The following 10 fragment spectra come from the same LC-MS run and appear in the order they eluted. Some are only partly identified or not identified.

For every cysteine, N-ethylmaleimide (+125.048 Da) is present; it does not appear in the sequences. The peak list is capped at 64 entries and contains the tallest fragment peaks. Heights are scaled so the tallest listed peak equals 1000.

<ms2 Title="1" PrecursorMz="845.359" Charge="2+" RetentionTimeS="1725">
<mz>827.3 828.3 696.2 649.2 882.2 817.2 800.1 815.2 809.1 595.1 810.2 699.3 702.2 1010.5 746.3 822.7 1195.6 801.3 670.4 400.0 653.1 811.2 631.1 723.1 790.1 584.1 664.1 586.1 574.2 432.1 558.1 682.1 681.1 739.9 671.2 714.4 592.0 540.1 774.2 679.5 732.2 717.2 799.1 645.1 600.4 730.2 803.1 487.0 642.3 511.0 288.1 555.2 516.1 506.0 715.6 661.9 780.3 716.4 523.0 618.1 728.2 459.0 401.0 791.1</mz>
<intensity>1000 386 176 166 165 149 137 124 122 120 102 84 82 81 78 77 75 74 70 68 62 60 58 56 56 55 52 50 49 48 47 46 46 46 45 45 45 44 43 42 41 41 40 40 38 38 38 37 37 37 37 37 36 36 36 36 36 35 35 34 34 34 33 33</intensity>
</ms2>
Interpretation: EDSYGQQWTYEQR
Estimated confidence: 0.90
Formula: C73H100N20O27
Calculated monoisotopic mass: 1688.7067 Da
Cleavage: one end was not made by the enzyme
Order not shown by the fragments: E1-Q6, E11-R13
Assigned peaks: 432.1 = y3+; 595.1 = y4+; 696.2 = y5+; 882.2 = y6+; 1010.5 = y7+

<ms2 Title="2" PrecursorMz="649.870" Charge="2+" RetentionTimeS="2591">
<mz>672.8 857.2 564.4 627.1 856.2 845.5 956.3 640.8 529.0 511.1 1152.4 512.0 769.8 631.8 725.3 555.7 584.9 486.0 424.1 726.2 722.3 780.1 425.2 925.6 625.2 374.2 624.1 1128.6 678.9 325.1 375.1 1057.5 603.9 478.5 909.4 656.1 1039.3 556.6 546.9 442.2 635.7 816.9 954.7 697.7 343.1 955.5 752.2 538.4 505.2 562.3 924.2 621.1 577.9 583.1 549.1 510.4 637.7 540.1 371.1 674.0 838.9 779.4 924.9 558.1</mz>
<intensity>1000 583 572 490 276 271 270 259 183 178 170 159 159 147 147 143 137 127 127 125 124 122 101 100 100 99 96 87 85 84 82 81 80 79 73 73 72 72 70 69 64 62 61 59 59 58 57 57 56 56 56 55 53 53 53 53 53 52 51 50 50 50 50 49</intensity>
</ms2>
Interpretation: GIATVMTIHNLK via the M+1 peak
Estimated confidence: 0.98
Formula: C57H100N16O16S
Calculated monoisotopic mass: 1296.7224 Da
Order not shown by the fragments: G1-I2, A3-T4, N10-K12
Assigned peaks: 325.1 = b4-H2O+; 343.1 = b4+; 374.2 = y3+; 424.1 = b5-H2O+; 442.2 = b5+; 511.1 = y4+; 564.4 = y10++; 624.1 = y5+; 656.1 = b7-H2O+; 725.3 = y6+; 856.2 = y7+; 924.2 = b9+

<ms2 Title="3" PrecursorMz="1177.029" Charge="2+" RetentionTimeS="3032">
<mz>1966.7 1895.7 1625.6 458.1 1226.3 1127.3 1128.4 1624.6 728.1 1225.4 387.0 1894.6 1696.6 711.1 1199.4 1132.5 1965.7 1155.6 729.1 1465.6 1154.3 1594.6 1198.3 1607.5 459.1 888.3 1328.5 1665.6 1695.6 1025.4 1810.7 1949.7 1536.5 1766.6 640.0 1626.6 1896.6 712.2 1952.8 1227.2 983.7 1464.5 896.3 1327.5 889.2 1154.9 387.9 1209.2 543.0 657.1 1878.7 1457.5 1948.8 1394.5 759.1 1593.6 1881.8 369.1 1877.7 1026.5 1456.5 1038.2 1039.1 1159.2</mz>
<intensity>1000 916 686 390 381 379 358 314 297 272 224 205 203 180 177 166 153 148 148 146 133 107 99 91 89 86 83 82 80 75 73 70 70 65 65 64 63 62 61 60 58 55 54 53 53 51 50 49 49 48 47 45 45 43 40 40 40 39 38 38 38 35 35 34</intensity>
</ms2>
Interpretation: AEAEAAN[Deamidated]APAEEAPAAEATEAPAEA
Estimated confidence: 0.90
Formula: C97H149N25O43
Calculated monoisotopic mass: 2352.0241 Da
Order not shown by the fragments: A1-E4, P9-A10, P14-A15, P22-A25
Assigned peaks: 369.1 = y4-H2O+; 387.0 = y4+; 387.9 = y4+ iso1; 458.1 = y5+; 459.1 = y5+ iso1; 543.0 = b6+; 640.0 = b7-H2O+; 711.1 = b8-H2O+; 759.1 = y8+; 888.3 = y9+; 889.2 = y9+ iso1; 1127.3 = y12+; 1155.6 = b12+; 1198.3 = y13+; 1209.2 = b13-NH3+; 1226.3 = b13+; 1227.2 = b13+ iso1; 1327.5 = y14+; 1394.5 = b15+; 1456.5 = y15+; 1465.6 = b16+; 1594.6 = b17+; 1624.6 = y17+; 1665.6 = b18+; 1695.6 = y18+; 1766.6 = b19+; 1810.7 = y19+; 1877.7 = b20-H2O+; 1881.8 = y20+; 1895.7 = b20+; 1896.6 = b20+ iso1; 1948.8 = b21-H2O+; 1949.7 = b21-NH3+; 1952.8 = y21+; 1966.7 = b21+

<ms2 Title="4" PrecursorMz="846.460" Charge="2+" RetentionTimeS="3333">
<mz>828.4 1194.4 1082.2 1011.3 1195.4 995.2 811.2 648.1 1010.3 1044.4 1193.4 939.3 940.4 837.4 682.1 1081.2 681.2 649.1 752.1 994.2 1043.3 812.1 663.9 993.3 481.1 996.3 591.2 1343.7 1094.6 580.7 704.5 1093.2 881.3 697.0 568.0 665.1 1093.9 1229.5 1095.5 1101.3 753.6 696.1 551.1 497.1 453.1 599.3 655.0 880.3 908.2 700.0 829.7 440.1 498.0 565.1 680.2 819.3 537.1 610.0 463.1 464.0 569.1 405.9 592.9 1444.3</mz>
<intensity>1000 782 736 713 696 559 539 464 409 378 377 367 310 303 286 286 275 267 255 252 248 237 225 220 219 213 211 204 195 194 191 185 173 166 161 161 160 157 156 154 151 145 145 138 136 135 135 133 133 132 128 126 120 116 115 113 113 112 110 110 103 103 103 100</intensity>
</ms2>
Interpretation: VAINVIAAQYGQNTTK via the M+1 peak
Estimated confidence: 0.95
Formula: C74H123N21O24
Calculated monoisotopic mass: 1689.9050 Da
Order not shown by the fragments: V1-V5, N13-K16
Assigned peaks: 463.1 = y4+; 497.1 = b5+; 591.2 = y5+; 648.1 = y6+; 681.2 = b7+; 811.2 = y7+; 812.1 = y7+ iso1; 880.3 = b9+; 939.3 = y8+; 1010.3 = y9+; 1043.3 = b10+; 1081.2 = y10+; 1194.4 = y11+; 1195.4 = y11+ iso1

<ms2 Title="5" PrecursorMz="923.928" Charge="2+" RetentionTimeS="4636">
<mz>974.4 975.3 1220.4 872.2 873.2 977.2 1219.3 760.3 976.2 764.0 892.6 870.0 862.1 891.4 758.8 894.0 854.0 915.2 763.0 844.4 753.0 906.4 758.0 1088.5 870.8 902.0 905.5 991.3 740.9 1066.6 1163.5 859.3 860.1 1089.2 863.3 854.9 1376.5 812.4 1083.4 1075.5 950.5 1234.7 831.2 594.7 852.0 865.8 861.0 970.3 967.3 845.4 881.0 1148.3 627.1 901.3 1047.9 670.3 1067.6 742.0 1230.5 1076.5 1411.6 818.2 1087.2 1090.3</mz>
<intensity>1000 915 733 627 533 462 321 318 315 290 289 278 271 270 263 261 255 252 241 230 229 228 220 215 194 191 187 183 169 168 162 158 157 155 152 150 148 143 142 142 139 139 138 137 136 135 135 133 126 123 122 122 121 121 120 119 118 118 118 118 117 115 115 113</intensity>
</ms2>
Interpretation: LCEGVGSVN[Deamidated]VCVSSSR
Estimated confidence: 0.50
Could also be: LCEGVGSVNVCVSSSR via the M+1 peak (prob. 0.05)
Assigned peaks under the best match: 627.1 = b5+; 763.0 = y6+; 862.1 = y7+; 863.3 = y7+ iso1; 870.0 = b8+; 967.3 = b9-H2O+; 977.2 = y8+; 1220.4 = y11+; 1376.5 = y13+; 1411.6 = b12+

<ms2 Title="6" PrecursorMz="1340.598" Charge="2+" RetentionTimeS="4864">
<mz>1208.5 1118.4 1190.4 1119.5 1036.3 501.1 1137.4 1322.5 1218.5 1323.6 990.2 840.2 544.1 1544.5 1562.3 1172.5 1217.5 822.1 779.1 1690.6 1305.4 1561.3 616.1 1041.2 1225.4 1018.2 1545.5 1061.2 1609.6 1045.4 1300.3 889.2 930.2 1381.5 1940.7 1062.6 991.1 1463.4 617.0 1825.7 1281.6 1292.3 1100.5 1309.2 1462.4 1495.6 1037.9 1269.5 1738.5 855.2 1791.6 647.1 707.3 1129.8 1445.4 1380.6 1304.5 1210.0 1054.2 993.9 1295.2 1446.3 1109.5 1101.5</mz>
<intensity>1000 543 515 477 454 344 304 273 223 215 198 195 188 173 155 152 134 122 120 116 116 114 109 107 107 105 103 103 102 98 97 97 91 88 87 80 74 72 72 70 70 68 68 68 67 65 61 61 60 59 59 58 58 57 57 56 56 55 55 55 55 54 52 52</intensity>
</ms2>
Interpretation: GINYYEDSENN[Deamidated]YVGATNTCSIVK
Estimated confidence: 0.80
Could also be: GINYYEDSEN[Deamidated]NYVGATNTCSIVK (prob. 0.10)
Assigned peaks under the best match: 855.2 = b7+; 889.2 = y7+; 990.2 = y8+; 991.1 = y8+ iso1; 1054.2 = b9-NH3+; 1061.2 = y9+; 1100.5 = y10-H2O+; 1118.4 = y10+; 1119.5 = y10+ iso1; 1217.5 = y11+; 1300.3 = b11+; 1380.6 = y12+; 1445.4 = b12-H2O+; 1463.4 = b12+; 1495.6 = y13+; 1544.5 = b13-H2O+; 1562.3 = b13+; 1609.6 = y14+; 1690.6 = b15+; 1738.5 = y15+; 1791.6 = b16+; 1825.7 = y16+; 1940.7 = y17+

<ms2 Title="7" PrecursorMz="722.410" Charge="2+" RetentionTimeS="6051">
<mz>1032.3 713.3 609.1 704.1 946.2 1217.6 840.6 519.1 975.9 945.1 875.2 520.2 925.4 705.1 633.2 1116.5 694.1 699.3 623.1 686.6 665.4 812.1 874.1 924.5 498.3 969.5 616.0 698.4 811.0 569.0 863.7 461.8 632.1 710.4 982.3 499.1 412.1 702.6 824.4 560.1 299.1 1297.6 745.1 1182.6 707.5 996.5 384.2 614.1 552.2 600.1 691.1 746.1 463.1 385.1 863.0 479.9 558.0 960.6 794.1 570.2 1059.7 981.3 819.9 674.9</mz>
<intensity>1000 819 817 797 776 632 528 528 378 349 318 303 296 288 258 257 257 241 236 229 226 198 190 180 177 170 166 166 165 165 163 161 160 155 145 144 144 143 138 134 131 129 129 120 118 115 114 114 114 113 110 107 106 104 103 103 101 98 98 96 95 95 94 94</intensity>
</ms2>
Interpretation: ILTGIAEIIGEADK via the M+1 peak
Estimated confidence: 0.99
Formula: C64H111N15O22
Calculated monoisotopic mass: 1441.8028 Da
Order not shown by the fragments: T3-G4, A6-E7, G10-K14
Assigned peaks: 385.1 = b4+; 498.3 = b5+; 519.1 = y5+; 609.1 = y12++; 665.4 = y13++; 698.4 = b7+; 713.3 = precursor-H2O++; 924.5 = b9+

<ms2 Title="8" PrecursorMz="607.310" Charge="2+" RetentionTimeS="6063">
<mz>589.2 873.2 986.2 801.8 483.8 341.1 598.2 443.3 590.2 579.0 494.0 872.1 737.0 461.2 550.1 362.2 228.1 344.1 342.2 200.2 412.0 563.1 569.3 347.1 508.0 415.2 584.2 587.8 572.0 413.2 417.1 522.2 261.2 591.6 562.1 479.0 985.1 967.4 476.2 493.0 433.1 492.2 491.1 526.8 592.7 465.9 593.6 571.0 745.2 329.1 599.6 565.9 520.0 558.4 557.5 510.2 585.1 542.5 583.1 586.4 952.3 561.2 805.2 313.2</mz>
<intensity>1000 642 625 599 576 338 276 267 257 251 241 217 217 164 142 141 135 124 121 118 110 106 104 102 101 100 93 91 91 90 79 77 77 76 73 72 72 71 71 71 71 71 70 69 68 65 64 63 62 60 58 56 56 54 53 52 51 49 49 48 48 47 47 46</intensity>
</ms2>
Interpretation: NLLAGMFGFDK via the M+1 peak
Estimated confidence: 0.95
Formula: C56H85N13O15S
Calculated monoisotopic mass: 1211.6009 Da
Order not shown by the fragments: G5-K11
Assigned peaks: 200.2 = a2+; 228.1 = b2+; 313.2 = a3+; 341.1 = b3+; 412.0 = b4+; 550.1 = y10++; 583.1 = b6-NH3+; 872.1 = y8+; 967.4 = y9-H2O+

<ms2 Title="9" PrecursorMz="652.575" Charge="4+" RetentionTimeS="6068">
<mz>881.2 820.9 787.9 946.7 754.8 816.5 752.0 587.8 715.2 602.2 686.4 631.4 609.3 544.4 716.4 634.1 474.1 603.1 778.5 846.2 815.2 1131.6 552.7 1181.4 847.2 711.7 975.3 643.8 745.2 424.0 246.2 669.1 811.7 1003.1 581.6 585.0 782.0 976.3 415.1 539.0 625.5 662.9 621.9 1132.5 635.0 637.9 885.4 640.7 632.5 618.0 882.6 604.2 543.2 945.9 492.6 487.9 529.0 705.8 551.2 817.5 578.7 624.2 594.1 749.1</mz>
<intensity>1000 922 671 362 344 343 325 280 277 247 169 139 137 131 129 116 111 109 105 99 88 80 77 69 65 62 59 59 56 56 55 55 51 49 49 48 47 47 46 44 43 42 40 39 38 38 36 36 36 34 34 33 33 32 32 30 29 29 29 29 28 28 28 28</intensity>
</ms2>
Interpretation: MTNAGHLHIIEPGMEEMLQEVVK via the M+1 peak
Estimated confidence: 0.99
Formula: C112H184N30O35S3
Calculated monoisotopic mass: 2605.2703 Da
Order not shown by the fragments: M1-E11, P12-M14
Assigned peaks: 246.2 = y2+; 474.1 = y4+; 587.8 = b16+++; 594.1 = b6-H2O+; 602.2 = y5+; 603.1 = y5+ iso1; 609.3 = b11++; 631.4 = b17+++; 686.4 = b13++ or y12-H2O++; 715.2 = y6+; 716.4 = y6+ iso1; 752.0 = b14++; 754.8 = b20+++; 787.9 = b21+++; 816.5 = y14++ or b15++; 820.9 = b22+++; 846.2 = y7+; 847.2 = y7+ iso1; 881.2 = b16++; 946.7 = b17++; 1003.1 = b18++

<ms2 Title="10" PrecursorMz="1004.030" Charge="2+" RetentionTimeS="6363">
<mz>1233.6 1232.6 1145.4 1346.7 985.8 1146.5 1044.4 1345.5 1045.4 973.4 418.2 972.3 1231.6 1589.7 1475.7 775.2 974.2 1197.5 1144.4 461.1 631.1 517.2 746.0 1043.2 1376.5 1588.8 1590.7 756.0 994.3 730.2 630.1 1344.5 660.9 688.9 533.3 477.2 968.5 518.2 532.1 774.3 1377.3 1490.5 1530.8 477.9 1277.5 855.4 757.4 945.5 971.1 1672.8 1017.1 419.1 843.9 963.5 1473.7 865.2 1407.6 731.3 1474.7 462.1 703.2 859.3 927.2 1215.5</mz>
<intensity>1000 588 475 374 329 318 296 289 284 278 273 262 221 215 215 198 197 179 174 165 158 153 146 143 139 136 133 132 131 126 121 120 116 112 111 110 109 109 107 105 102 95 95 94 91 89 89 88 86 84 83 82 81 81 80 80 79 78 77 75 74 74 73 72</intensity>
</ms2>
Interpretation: APTFDELSTAN[Deamidated]EVLVTGIK via the M+1 peak
Estimated confidence: 0.85
Formula: C89H144N20O32
Calculated monoisotopic mass: 2005.0256 Da
Order not shown by the fragments: A1-F4, E6-L7, N11-E12, T16-K19
Assigned peaks: 418.2 = y4+; 419.1 = y4+ iso1; 517.2 = y5+; 532.1 = b5+; 774.3 = b7+; 973.4 = y9+; 974.2 = y9+ iso1; 994.3 = precursor-H2O++; 1044.4 = y10+; 1145.4 = y11+; 1146.5 = y11+ iso1; 1215.5 = y12-NH3+; 1232.6 = y12+; 1277.5 = b12+; 1376.5 = b13+; 1589.7 = y15+; 1590.7 = y15+ iso1; 1672.8 = b16-NH3+

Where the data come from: Proteins were digested with trypsin. The spectra come from Orbitrap Fusion Lumos, and fragmentation was by CID. Fragments were measured at unit resolution, so match them within 0.5 m/z.